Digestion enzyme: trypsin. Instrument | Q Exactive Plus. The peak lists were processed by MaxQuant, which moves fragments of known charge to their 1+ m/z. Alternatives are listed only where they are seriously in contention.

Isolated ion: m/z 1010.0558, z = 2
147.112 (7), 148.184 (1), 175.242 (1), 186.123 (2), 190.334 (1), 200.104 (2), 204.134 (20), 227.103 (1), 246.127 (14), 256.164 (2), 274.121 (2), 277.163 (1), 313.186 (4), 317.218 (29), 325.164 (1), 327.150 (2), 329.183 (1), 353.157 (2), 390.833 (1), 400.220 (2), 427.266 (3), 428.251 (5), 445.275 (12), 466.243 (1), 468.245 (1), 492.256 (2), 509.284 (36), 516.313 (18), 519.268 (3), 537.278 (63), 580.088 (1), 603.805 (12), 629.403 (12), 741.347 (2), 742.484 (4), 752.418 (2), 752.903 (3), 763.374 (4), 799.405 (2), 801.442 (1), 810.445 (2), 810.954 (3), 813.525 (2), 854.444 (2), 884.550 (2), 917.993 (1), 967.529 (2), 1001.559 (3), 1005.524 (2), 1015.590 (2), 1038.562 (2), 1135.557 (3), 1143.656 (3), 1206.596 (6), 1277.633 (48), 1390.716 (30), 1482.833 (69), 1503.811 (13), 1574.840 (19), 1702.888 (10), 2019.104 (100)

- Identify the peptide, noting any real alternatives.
  LASGAHPEIQMAALLAQLGK - 0.99

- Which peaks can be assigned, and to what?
  - y(1) +K, 147.112
- y(2) +G, 204.134
- y(3) +L, 317.218
- y(4) +Q, 445.275
- y(5) +A, 516.313
- y(6) +L, 629.403
- y(7) +L, 742.484
- y(8) +A, 813.525
- y(9) +A, 884.550
- y(10) +M, 1015.590
- y(11) +Q, 1143.656
- y(14) +PEI, 1482.833
- y(15)++ +H, 810.445
- y(18)++ +SGA, 917.993
- b(4), 329.183
- b(5) +A, 400.220
- b(6) +H, 537.278
- b(8) +PE, 763.374
- b(11) +IQM, 1135.557
- b(12) +A, 1206.596
- b(12)++, 603.805
- b(13) +A, 1277.633
- b(14) +L, 1390.716
- b(15) +L, 1503.811
- b(16) +A, 1574.840
- b(17) +Q, 1702.888
- y(2)-H2O, 186.123
- y(4)-H2O, 427.266
- y(4)-NH3, 428.251
- y(15)-H2O++, 801.442
- b(6)-H2O, 519.268
- a(6), 509.284
- precursor, 2019.104
- AQ internal, 200.104
- PE internal, 227.103
- AAL internal, 256.164
- MAA internal, 274.121
- LAQ internal, 313.186
- SGAH internal, 353.157
- PEIQ internal, 468.245

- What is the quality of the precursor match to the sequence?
  The calculated value is m/z 1010.0564, and the resulting error is -0.6 ppm.

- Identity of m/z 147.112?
  m/z 147.112 is identified as y(1), representing the last residue (K), charge 1+.

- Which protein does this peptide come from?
  Replication factor C small subunit (rfcS, A0A060HG31), residues 307 to 326.